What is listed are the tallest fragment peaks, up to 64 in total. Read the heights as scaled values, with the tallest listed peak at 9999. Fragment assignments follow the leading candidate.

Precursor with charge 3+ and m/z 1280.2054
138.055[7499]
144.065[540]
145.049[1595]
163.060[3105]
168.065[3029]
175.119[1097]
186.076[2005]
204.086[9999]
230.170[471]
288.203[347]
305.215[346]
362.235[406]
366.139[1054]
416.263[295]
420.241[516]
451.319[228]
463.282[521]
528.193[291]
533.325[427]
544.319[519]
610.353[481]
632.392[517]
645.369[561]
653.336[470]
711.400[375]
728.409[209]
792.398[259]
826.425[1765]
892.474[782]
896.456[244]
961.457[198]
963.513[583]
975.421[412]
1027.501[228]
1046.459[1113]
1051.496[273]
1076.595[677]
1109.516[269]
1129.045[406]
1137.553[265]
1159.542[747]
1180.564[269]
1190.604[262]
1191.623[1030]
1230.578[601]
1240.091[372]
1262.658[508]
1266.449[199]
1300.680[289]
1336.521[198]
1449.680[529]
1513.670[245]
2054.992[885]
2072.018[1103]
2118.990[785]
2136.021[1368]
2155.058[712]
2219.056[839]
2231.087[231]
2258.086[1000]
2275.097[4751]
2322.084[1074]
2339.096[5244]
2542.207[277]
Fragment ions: {"175.119": "y1+", "288.203": "y2+", "416.263": "y3+", "544.319": "y4+", "645.369": "y5+", "792.398": "y6+", "362.235": "b1+", "463.282": "b2+", "610.353": "b3+", "711.400": "b4+", "826.425": "b5+", "975.421": "b6+", "1046.459": "b7+", "1159.542": "b8+", "1230.578": "b9+", "138.055": "oxonium HexNAc fragment", "144.065": "oxonium HexNAc fragment", "168.065": "oxonium HexNAc-2H2O", "186.076": "oxonium HexNAc-H2O", "204.086": "oxonium HexNAc", "366.139": "oxonium HexHexNAc", "528.193": "oxonium Hex2HexNAc", "2136.021": "Y0+", "2339.096": "Y1+", "305.215": "whole tag"}
Sequences that fit:
- [+304.2071]-GTFTDC[+45.9877]ALAN[+1702.5813]M[+15.9949]TQQIR, strong
From protein: Collagen alpha-2(VI) chain (Col6a2, Q02788)
Residues: 146-161
Organism: Mus musculus

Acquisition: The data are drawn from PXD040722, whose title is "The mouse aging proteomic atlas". The sample was taken from Mus musculus. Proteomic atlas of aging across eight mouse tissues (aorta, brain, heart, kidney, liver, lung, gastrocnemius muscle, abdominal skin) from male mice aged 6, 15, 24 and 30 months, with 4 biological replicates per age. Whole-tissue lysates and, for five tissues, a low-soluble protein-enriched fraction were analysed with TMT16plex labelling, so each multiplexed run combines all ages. Experimental condition: strain: C57BL/6J; genotype: wild type; mixed in run: ages 6, 15, 24 and 30 months. The sample was digested using trypsin. Acquisition instrument: Orbitrap Fusion Lumos.